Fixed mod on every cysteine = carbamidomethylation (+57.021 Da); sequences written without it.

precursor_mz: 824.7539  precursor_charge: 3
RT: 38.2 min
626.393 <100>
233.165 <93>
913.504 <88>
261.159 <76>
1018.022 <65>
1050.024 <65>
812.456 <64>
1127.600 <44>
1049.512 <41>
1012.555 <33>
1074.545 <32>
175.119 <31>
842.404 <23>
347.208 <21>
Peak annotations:
175.119,y1 +R
626.393,y5
812.456,y7 +GE
913.504,y8 +T
1127.600,y10 +DV
1049.512,y18++
261.159,b2 +IF
233.165,a2
347.208,a3
Match: IFNPPKEEM(ox)KDDVTGEPLIQR (prob. 90%)
Molecular formula: C108H174N28O36S; Intensity explained: 72%; Bonds covered: 7 of 20; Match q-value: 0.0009; Protein: Adenylate kinase (ADK1, A0A1L9UN09); Organism: Aspergillus brasiliensis; Observed mass: 2471.240 Da

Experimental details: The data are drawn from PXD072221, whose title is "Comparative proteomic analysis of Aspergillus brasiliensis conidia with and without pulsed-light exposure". Source species: Aspergillus brasiliensis CBS 101740. Shotgun proteomics compared Aspergillus brasiliensis conidia exposed to a high-fluence pulsed-light treatment (xenon lamp) with untreated conidia, to assess molecular alterations such as oxidative damage. Four biological replicates per condition, label-free. Experimental condition: strain: CBS 101740; material: conidia; treatment: pulsed light; dose: 1.24 J/cm2. The sample was digested using trypsin. MS used: Q Exactive HF.